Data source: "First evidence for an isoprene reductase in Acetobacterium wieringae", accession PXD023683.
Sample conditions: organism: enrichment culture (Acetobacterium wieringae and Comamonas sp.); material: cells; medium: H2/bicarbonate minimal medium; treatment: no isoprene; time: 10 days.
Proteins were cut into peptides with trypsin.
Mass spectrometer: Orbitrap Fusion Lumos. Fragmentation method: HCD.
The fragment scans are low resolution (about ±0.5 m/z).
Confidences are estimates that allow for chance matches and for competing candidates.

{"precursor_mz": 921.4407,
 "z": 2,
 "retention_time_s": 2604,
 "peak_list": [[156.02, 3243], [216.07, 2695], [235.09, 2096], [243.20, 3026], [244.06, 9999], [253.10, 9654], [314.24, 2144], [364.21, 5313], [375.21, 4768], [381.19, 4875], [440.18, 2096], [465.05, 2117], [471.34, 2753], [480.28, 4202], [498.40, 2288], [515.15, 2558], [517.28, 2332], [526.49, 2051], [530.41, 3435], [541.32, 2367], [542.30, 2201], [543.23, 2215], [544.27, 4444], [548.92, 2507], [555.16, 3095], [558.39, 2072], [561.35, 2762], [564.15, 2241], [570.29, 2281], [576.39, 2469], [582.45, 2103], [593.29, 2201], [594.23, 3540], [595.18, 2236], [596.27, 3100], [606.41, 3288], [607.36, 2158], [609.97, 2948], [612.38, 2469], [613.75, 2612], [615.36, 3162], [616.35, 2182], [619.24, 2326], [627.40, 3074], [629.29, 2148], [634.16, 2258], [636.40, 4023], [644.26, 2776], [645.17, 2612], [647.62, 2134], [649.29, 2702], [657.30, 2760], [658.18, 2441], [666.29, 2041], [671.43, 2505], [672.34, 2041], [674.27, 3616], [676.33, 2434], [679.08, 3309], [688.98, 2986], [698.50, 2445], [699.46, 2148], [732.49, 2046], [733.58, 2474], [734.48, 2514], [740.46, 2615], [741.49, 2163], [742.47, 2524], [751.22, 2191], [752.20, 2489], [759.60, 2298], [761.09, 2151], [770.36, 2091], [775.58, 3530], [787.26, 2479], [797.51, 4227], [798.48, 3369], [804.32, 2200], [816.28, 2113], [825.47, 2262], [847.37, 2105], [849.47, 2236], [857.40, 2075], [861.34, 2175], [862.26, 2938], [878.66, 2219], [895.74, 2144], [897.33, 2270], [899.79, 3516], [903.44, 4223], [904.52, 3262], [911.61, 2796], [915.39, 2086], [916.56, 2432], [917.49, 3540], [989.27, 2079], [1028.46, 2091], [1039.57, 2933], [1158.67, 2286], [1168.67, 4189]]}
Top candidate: NEMADLEELGFLVQPH - almost certain, 99%
Elemental formula: C81H124N20O27S | Theoretical neutral mass: 1840.8665 Da | Matched intensity: 28% | Neutral mass: 1840.867 Da | Specificity: one end was not made by the enzyme
Marked peaks: {"156.02": "y1", "253.10": "y2", "381.19": "y3", "480.28": "y4", "593.29": "y5", "740.46": "y6", "797.51": "y7", "1039.57": "y9", "1168.67": "y10", "734.48": "y13++", "244.06": "b2", "375.21": "b3", "561.35": "b5", "674.27": "b6", "235.09": "y2-H2O", "543.23": "b5-H2O", "544.27": "b5-NH3", "657.30": "b6-NH3", "915.39": "b8-NH3", "1028.46": "b9-NH3", "216.07": "a2"}